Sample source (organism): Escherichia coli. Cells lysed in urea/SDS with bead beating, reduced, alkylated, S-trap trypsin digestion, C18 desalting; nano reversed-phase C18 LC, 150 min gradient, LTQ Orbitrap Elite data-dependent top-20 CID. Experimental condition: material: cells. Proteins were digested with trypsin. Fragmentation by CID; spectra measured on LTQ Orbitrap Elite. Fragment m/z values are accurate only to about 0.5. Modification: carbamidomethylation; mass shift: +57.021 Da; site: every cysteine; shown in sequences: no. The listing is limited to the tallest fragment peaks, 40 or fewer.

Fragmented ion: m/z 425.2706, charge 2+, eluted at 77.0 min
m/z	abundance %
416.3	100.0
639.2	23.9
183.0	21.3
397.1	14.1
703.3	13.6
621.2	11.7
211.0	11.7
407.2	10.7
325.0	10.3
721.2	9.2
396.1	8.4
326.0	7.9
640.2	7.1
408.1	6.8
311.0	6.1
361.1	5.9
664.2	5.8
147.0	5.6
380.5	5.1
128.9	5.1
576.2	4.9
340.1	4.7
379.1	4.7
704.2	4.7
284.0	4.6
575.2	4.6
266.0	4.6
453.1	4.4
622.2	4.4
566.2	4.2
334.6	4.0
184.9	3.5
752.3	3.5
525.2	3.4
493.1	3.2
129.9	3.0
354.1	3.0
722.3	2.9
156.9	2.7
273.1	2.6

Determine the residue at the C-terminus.
Lysine, written K.

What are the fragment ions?
y1 +K	147.0
y2 +H	284.0
y3 +L	397.1
y4 +K	525.2
y5 +N	639.2
y6 +I	752.3
b2 +PI	211.0
b3 +N	325.0
b4 +K	453.1
b5 +L	566.2
b6 +H	703.3
y1-18	128.9
y2-18	266.0
y3-18	379.1
y5-18	621.2
a2	183.0
parent-18^2	416.3
y5 isotope	640.2
b6 isotope	704.2

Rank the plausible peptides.
PINKLHK
Estimated confidence: 99%

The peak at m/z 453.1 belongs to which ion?
m/z 453.1 is labelled b4, which refers to the first 4 residues (PINK), charge 1+.

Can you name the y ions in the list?
y1, y2, y3, y4, y5 and y6.

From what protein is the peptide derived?
Small ribosomal subunit protein bS6 (rpsF, P0A4D1), residues 50 to 56.